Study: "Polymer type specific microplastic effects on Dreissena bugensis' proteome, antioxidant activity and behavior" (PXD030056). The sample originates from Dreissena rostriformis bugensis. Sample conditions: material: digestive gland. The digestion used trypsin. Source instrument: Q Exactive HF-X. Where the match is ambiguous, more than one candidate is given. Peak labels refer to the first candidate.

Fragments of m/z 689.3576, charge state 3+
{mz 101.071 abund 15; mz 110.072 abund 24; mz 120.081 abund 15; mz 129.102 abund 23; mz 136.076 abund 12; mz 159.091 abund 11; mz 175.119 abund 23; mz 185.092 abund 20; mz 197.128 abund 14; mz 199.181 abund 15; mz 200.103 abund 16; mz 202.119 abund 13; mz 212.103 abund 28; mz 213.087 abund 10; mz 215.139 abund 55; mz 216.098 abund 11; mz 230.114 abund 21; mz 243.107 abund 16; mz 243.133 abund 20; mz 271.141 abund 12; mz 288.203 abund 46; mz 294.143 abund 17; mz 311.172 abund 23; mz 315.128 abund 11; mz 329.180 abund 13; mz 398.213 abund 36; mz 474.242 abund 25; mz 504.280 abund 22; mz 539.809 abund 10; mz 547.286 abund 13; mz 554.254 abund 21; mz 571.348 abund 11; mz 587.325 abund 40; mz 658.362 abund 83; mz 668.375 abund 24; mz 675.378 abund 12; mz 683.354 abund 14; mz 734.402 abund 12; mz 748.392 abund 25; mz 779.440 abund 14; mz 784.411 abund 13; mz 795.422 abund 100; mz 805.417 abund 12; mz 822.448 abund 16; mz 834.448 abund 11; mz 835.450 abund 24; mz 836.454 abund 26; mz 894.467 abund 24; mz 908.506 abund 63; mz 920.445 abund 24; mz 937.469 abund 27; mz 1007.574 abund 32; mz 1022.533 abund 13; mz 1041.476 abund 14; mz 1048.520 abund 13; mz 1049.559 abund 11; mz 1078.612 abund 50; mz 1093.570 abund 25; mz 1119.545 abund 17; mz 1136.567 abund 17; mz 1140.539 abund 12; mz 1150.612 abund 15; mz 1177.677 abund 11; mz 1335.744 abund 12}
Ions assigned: 175.119 y1 +R | 474.242 y4 +ANN | 587.325 y5 +L | 658.362 y6 +A | 795.422 y7 +H | 398.213 y7(2+) | 908.506 y8 +I | 1007.574 y9 +V | 1078.612 y10 +A | 539.809 y10(2+) | 1177.677 y11 +V | 1335.744 y13 +GT | 668.375 y13(2+) | 748.392 y14(2+) +C[Carbamidomethyl] | 230.114 b2 +QT | 329.180 b3 +V | 212.103 b2-H2O | 213.087 b2-NH3 | 311.172 b3-H2O | 554.254 b6-NH3 | 1041.476 b11-H2O | 1140.539 b12-H2O | 937.469 b19-H2O(2+) | 101.071 a1 | 202.119 a2 | 683.354 prec-H2O(3+) | 243.107 int. GNA | 271.141 int. VGN | 110.072 imm. H
Match: QTVGNAC[Carbamidomethyl]GTVAVIHALANNR, 0.99
Molecular formula: C85H144N30O28S
Calculated monoisotopic mass: 2065.0487 Da
Intensity explained: 56%
Backbone bonds with an ion: 13 of 19
Protein match: Ubiquitin carboxyl-terminal hydrolase (DPMN_104498, A0A9D4HD88)
Residues: 87-106
Observed mass: 2065.051 Da